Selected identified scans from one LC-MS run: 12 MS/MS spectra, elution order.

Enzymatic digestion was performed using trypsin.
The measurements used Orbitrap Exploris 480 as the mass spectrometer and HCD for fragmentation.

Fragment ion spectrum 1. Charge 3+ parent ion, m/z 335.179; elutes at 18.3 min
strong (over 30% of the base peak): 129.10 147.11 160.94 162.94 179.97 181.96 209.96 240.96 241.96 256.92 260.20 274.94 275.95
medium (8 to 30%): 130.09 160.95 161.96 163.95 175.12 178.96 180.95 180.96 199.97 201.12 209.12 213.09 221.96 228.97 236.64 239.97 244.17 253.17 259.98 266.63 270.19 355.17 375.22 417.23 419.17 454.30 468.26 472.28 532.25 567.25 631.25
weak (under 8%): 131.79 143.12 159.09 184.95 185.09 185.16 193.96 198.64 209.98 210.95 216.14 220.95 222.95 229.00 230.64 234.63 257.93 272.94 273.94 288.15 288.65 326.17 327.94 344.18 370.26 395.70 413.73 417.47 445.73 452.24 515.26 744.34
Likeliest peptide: IRM(ox)DPDIK
Assignment confidence: almost certain
Also possible: n/a
PTMs: oxidation on M3
Intensity explained: 31%
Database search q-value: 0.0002
Assignments:
147.11 → y_1
260.20 → y_2
375.22 → y_3
472.28 → y_4
236.64 → y_4++
445.73 → y_7++
270.19 → b_2
417.23 → b_3
209.12 → b_3++
532.25 → b_4
266.63 → b_4++
744.34 → b_6
129.10 → y_1-H2O
130.09 → y_1-NH3
413.73 → y_7-CH4SO++
253.17 → b_2-NH3
468.26 → b_4-CH4SO
326.17 → PDI internal
419.17 → RM(ox)D internal

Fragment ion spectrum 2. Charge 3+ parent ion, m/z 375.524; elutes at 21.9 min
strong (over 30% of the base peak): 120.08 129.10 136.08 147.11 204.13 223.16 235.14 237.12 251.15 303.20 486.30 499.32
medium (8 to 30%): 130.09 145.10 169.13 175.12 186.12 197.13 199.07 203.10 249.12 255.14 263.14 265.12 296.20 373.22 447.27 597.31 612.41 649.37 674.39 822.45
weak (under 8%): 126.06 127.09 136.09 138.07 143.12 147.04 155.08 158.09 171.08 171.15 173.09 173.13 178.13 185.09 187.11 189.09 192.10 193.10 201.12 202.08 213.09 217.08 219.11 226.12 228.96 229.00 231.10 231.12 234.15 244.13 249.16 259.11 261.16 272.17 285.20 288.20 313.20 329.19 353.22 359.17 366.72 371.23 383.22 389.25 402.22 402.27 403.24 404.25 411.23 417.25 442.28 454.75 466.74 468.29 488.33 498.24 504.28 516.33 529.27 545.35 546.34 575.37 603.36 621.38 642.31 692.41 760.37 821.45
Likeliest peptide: ESSEFKEIR
Assignment confidence: highly likely
Also possible: n/a
PTMs: none
Intensity explained: 9%
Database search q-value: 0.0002
Assignments:
175.12 → y_1
288.20 → y_2
417.25 → y_3
545.35 → y_4
692.41 → y_5
821.45 → y_6
411.23 → y_6++
454.75 → y_7++
217.08 → b_2
158.09 → y_1-NH3
136.09 → y_2-NH3++
402.22 → y_6-H2O++
199.07 → b_2-H2O
189.09 → a_2
120.08 → imm(F)

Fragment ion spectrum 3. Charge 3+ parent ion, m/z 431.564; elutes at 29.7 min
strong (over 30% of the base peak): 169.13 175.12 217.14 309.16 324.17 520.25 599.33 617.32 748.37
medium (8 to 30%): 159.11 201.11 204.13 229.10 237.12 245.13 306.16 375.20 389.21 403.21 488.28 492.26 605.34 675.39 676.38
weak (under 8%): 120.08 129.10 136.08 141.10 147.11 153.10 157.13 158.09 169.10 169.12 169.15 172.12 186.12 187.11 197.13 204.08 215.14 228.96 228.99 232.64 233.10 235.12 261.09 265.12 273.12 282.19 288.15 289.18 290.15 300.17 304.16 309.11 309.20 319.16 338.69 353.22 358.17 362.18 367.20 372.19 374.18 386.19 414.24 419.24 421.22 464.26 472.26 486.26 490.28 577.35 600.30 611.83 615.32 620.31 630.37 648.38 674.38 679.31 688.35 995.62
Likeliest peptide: SVHPAIAPMVDR
Assignment confidence: almost certain
Also possible: n/a
PTMs: none
Intensity explained: 42%
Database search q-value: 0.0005
Assignments:
175.12 → y_1
290.15 → y_2
389.21 → y_3
520.25 → y_4
309.16 → y_5++
187.11 → b_2
324.17 → b_3
421.22 → b_4
492.26 → b_5
605.34 → b_6
676.38 → b_7
338.69 → b_7++
158.09 → y_1-NH3
273.12 → y_2-NH3
372.19 → y_3-NH3
169.10 → b_2-H2O
306.16 → b_3-H2O
403.21 → b_4-H2O
159.11 → a_2
648.38 → a_7
201.11 → PM-CO internal
229.10 → PM internal
235.12 → HP internal
353.22 → PAIA internal
419.24 → HPAI internal

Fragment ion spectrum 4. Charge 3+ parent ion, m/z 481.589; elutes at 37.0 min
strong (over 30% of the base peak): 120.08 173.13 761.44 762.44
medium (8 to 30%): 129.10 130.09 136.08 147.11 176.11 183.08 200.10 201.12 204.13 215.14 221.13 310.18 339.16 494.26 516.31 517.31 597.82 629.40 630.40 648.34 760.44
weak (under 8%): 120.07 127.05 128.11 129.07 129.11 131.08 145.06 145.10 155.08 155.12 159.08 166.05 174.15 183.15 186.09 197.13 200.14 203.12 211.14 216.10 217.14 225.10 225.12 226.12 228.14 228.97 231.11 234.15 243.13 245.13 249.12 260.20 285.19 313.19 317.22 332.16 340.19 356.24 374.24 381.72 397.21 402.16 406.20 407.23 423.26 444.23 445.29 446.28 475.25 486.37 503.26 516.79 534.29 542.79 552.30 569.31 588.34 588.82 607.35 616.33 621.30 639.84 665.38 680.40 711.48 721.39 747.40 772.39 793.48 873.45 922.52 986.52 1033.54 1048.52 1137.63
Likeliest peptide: FTGSQELKELYK
Assignment confidence: almost certain
Also possible: n/a
PTMs: none
Intensity explained: 33%
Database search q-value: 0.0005
Assignments:
147.11 → y_1
310.18 → y_2
423.26 → y_3
552.30 → y_4
680.40 → y_5
793.48 → y_6
922.52 → y_7
569.31 → y_9++
597.82 → y_10++
648.34 → y_11++
249.12 → b_2
129.10 → y_1-H2O
130.09 → y_1-NH3
534.29 → y_4-H2O
1033.54 → y_8-NH3
516.79 → y_8-H2O++
588.82 → y_10-H2O++
639.84 → y_11-NH3++
231.11 → b_2-H2O
873.45 → b_8-H2O
221.13 → a_2
402.16 → GSQE internal
406.20 → ELY internal
120.08 → imm(F)
136.08 → imm(Y)
Probable second peptide in the scan: TVMIAAGIGK/2 at m/z 480.78, with b_2 201.12, y_2 204.13, y_3 317.22, y_4 374.24, y_6 516.31, y_7 629.40, y_8 760.44

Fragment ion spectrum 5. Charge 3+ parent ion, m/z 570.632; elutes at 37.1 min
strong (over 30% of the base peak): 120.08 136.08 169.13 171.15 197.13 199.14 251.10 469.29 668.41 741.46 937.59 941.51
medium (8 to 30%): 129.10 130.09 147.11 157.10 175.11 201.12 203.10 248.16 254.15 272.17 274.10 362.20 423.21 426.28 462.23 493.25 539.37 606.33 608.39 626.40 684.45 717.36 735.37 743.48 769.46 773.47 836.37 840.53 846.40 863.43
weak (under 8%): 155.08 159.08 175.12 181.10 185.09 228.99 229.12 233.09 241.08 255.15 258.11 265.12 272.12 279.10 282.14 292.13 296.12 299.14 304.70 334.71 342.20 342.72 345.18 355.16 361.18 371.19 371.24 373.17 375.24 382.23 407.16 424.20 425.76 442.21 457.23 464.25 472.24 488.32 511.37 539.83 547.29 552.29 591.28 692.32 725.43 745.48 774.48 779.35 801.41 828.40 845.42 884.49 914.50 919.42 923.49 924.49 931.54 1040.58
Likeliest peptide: RIGVISFTGSTETGER
Assignment confidence: highly likely
Also possible: n/a
PTMs: none
Intensity explained: 13%
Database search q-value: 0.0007
Assignments:
361.18 → y_3
181.10 → y_3++
462.23 → y_4
591.28 → y_5
692.32 → y_6
779.35 → y_7
836.37 → y_8
426.28 → b_4
539.37 → b_5
626.40 → b_6
773.47 → b_7
931.54 → b_9
919.42 → y_9-H2O
608.39 → b_6-H2O
304.70 → b_6-H2O++
914.50 → b_9-NH3
511.37 → a_5
745.48 → a_7
120.08 → imm(F)
Probable second peptide in the scan: DYQELMNTK/2 at m/z 571.26, with y_1 147.11, y_2 248.16, b_2 279.10, y_3 362.20, b_3 407.16, y_4 493.25, y_5 606.33, y_6 735.37, y_7 863.43

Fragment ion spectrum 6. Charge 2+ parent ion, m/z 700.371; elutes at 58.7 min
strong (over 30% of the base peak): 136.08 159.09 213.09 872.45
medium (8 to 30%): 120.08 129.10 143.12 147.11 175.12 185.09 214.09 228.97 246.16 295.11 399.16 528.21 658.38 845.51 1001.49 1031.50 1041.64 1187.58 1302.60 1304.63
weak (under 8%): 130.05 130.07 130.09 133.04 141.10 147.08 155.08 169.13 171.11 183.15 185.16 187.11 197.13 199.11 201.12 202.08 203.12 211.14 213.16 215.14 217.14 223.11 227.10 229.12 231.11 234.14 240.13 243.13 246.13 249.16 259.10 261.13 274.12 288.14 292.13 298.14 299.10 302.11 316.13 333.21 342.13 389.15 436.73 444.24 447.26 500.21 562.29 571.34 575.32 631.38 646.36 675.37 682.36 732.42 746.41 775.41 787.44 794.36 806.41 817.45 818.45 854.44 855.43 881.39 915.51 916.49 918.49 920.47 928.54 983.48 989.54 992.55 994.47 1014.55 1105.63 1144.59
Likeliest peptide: FM(ox)LM(ox)LTGLQSVK
Assignment confidence: highly likely
Also possible: n/a
PTMs: oxidation on M2 and oxidation on M4
Intensity explained: 15%
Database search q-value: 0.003
Assignments:
147.11 → y_1
333.21 → y_3
631.38 → y_6
732.42 → y_7
845.51 → y_8
992.55 → y_9
1105.63 → y_10
295.11 → b_2
129.10 → y_1-H2O
130.09 → y_1-NH3
444.24 → y_4-NH3
928.54 → y_9-CH4SO
231.11 → b_2-CH4SO
120.08 → imm(F)

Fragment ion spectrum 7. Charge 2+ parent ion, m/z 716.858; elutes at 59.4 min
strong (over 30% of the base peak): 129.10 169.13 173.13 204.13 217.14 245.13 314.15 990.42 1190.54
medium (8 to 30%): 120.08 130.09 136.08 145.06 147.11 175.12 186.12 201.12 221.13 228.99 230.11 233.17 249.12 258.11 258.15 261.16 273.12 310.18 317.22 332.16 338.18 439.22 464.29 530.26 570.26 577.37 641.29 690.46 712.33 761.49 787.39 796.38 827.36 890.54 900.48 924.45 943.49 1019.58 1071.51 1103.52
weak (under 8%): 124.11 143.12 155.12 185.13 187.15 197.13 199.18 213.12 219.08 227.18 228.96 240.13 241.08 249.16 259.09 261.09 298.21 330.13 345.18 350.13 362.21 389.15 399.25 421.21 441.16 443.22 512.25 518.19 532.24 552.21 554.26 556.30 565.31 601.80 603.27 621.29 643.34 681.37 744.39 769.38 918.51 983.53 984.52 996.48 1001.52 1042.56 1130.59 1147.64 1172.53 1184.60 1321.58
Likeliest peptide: TFIFQDTEYIR
Assignment confidence: highly likely
Also possible: n/a
PTMs: none
Intensity explained: 12%
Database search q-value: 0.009
Assignments:
175.12 → y_1
681.37 → y_5
796.38 → y_6
924.45 → y_7
1071.51 → y_8
1184.60 → y_9
249.12 → b_2
362.21 → b_3
221.13 → a_2
120.08 → imm(F)
136.08 → imm(Y)

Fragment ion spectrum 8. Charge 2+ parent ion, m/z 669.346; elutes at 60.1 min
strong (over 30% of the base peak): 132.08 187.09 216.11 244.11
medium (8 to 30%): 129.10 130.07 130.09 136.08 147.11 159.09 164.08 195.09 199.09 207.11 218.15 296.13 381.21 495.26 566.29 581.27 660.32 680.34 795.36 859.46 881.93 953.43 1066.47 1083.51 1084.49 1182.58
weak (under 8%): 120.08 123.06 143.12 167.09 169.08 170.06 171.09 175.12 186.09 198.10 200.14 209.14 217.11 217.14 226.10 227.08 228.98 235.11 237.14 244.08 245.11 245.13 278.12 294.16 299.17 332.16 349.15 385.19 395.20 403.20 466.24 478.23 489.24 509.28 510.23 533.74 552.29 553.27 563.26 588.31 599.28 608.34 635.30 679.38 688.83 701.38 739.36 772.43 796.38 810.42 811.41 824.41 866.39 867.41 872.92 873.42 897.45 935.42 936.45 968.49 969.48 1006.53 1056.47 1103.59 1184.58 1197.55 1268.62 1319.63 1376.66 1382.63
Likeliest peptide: SFPFSAIVGQER
Assignment confidence: highly likely
Also possible: n/a
PTMs: none
Intensity explained: 9%
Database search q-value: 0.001
Assignments:
175.12 → y_1
489.24 → y_4
588.31 → y_5
701.38 → y_6
772.43 → y_7
859.46 → y_8
1006.53 → y_9
1103.59 → y_10
552.29 → y_10++
235.11 → b_2
332.16 → b_3
495.26 → y_9-NH3++
207.11 → a_2
120.08 → imm(F)

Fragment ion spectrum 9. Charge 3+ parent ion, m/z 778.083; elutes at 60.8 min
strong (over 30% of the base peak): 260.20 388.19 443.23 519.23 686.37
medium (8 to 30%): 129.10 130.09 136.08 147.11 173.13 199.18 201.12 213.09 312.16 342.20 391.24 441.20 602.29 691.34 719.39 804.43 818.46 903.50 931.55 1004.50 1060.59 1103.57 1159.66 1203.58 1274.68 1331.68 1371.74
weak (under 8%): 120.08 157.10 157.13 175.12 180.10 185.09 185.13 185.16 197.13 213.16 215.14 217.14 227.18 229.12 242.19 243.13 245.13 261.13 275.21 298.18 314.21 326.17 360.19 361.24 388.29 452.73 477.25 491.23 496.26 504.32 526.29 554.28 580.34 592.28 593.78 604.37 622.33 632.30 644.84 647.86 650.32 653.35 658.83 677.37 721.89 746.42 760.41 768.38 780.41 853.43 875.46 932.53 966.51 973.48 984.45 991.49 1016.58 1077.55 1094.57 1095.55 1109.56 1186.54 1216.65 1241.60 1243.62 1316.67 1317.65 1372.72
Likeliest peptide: SPIIHQNNSPDIIVLVDC(cam)GIK
Assignment confidence: almost certain
Also possible: n/a
PTMs: carbamidomethylation on C18
Intensity explained: 28%
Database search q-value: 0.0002
Assignments:
147.11 → y_1
260.20 → y_2
477.25 → y_4
592.28 → y_5
691.34 → y_6
804.43 → y_7
903.50 → y_8
1016.58 → y_9
185.09 → b_2
298.18 → b_3
452.73 → b_8++
991.49 → b_9
496.26 → b_9++
1203.58 → b_11
602.29 → b_11++
1316.67 → b_12
658.83 → b_12++
129.10 → y_1-H2O
130.09 → y_1-NH3
242.19 → y_2-H2O
973.48 → b_9-H2O
1186.54 → b_11-NH3
593.78 → b_11-NH3++
650.32 → b_12-NH3++
157.10 → a_2
326.17 → PDI internal
342.20 → DII internal

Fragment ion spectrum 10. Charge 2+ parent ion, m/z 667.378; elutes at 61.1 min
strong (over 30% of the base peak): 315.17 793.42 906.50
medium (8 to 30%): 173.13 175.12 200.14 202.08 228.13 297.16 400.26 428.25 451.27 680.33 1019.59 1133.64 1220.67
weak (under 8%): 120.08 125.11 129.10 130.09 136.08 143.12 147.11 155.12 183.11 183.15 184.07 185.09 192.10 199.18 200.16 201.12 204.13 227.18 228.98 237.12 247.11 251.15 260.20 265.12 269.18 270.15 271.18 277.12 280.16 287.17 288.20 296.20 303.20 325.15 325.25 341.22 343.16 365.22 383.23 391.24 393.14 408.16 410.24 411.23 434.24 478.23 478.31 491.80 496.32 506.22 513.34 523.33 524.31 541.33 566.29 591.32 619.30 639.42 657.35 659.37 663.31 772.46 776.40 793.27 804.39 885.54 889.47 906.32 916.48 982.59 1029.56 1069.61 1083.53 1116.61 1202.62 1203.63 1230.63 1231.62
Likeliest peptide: LSNLIINDYLR
Assignment confidence: almost certain
Also possible: n/a
PTMs: none
Intensity explained: 81%
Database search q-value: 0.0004
Assignments:
175.12 → y_1
288.20 → y_2
451.27 → y_3
566.29 → y_4
680.33 → y_5
793.42 → y_6
906.50 → y_7
1019.59 → y_8
1133.64 → y_9
1220.67 → y_10
201.12 → b_2
315.17 → b_3
428.25 → b_4
541.33 → b_5
271.18 → y_2-NH3
434.24 → y_3-NH3
663.31 → y_5-NH3
776.40 → y_6-NH3
889.47 → y_7-NH3
1116.61 → y_9-NH3
183.11 → b_2-H2O
297.16 → b_3-H2O
410.24 → b_4-H2O
411.23 → b_4-NH3
523.33 → b_5-H2O
524.31 → b_5-NH3
173.13 → a_2
287.17 → a_3
400.26 → a_4
513.34 → a_5
184.07 → SN-H2O internal
199.18 → LI-CO internal
200.14 → NL-CO internal
202.08 → SN internal
227.18 → LI internal
228.13 → NL internal
341.22 → NLI internal
343.16 → IND internal
136.08 → imm(Y)

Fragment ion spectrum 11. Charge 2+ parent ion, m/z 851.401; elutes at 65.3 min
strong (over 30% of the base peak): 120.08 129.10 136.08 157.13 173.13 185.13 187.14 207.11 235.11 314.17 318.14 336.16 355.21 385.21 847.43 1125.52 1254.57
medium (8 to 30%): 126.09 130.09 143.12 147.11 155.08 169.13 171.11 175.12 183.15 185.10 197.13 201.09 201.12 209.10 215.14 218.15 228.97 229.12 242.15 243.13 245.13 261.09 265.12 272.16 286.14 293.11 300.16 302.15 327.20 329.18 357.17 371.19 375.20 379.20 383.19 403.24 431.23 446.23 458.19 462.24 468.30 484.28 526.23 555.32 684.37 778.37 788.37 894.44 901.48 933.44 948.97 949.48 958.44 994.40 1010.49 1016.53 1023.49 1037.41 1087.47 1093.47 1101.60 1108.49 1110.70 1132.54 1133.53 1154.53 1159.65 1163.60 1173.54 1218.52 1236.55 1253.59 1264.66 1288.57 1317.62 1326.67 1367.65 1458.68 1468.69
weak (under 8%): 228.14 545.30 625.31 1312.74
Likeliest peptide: ALEAVMEGFEVM(ox)TMK
Assignment confidence: highly likely
Also possible: ALEAVMEGFEVMTM(ox)K - less likely
Same sequence; the site is what is uncertain.
PTMs: oxidation on M12
Intensity explained: 23%
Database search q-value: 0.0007
Assignments (best match):
147.11 → y_1
379.20 → y_3
526.23 → y_4
625.31 → y_5
958.44 → y_8
1087.47 → y_9
1218.52 → y_10
185.13 → b_2
314.17 → b_3
385.21 → b_4
484.28 → b_5
129.10 → y_1-H2O
130.09 → y_1-NH3
462.24 → y_4-CH4SO
894.44 → y_8-CH4SO
1023.49 → y_9-CH4SO
1154.53 → y_10-CH4SO
1253.59 → y_11-CH4SO
157.13 → a_2
120.08 → imm(F)

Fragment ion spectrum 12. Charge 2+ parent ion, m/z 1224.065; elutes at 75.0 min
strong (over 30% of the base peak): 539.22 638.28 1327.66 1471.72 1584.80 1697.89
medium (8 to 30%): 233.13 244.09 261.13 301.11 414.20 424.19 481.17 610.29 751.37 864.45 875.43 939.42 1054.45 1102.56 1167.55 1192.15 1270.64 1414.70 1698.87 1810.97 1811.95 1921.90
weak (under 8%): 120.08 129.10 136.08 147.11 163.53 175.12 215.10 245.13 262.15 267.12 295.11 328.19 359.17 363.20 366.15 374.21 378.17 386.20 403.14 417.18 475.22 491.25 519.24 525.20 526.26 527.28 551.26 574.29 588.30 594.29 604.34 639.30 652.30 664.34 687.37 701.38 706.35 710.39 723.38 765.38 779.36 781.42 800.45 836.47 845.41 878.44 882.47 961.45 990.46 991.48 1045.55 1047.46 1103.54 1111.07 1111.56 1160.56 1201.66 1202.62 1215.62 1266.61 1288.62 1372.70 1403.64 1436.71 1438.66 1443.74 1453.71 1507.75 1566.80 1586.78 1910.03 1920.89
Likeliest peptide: M(ox)FADPFNTAGLVIDPTM(ox)NEGFK
Assignment confidence: highly likely
Also possible: n/a
PTMs: oxidation on M1 and oxidation on M17
Intensity explained: 14%
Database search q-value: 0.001
Assignments:
147.11 → y_1
594.29 → y_5
939.42 → y_8
1054.45 → y_9
1167.55 → y_10
1266.61 → y_11
1436.71 → y_13
1507.75 → y_14
295.11 → b_2
366.15 → b_3
481.17 → b_4
129.10 → y_1-H2O
875.43 → y_8-CH4SO
990.46 → y_9-CH4SO
1103.54 → y_10-CH4SO
1372.70 → y_13-CH4SO
1443.74 → y_14-CH4SO
417.18 → b_4-CH4SO
267.12 → a_2
120.08 → imm(F)